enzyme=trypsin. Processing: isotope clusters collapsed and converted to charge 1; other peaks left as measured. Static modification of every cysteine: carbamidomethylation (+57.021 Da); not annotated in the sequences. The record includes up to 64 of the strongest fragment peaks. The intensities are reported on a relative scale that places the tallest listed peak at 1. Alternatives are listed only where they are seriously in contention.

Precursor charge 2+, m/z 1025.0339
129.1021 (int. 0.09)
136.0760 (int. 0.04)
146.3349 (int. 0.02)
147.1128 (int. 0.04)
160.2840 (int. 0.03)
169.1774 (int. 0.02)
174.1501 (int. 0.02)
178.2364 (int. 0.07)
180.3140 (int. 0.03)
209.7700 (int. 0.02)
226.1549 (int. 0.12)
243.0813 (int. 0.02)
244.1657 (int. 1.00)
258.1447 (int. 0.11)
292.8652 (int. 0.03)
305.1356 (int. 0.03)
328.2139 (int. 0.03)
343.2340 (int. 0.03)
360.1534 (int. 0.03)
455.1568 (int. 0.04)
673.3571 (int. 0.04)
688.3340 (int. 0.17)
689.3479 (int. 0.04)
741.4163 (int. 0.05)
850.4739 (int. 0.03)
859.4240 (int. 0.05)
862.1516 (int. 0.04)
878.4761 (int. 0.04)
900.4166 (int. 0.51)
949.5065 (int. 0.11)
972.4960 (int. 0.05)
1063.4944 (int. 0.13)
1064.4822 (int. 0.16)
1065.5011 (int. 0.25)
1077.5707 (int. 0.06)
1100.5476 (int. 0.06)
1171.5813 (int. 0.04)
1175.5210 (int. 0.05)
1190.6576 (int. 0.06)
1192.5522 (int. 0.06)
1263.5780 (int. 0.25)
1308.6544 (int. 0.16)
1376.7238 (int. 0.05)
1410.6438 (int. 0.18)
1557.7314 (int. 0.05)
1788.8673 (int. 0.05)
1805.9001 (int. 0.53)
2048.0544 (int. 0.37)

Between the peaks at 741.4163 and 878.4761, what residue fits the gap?
Spacing 137.0598 -> histidine (H), residue mass 137.0589.

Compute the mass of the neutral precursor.
2048.053 Da, where the mass equals 2 times (m/z − 1.00728).

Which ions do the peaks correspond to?
- 147.1128: y(1) +K
- 244.1657: y(2) +P
- 673.3571: y(6)
- 859.4240: y(8) +AD
- 972.4960: y(9) +L
- 1100.5476: y(10) +Q
- 1171.5813: y(11) +A
- 1308.6544: y(12) +H
- 258.1447: b(3) +GVT
- 741.4163: b(7)
- 878.4761: b(8) +H
- 949.5065: b(9) +A
- 1077.5707: b(10) +Q
- 1190.6576: b(11) +L
- 1376.7238: b(13) +AD
- 1805.9001: b(17)
- 226.1549: y(2)-H2O
- 1788.8673: b(17)-NH3
- 129.1021: a(2)
- 850.4739: a(8)

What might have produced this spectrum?
GVTLEQLHAQLADSNLDPK
Confidence: very high, 99%
Not ruled out: none close

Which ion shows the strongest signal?
The signal at m/z 244.1657 corresponds to y(2), namely the last 2 residues (PK), charge 1+.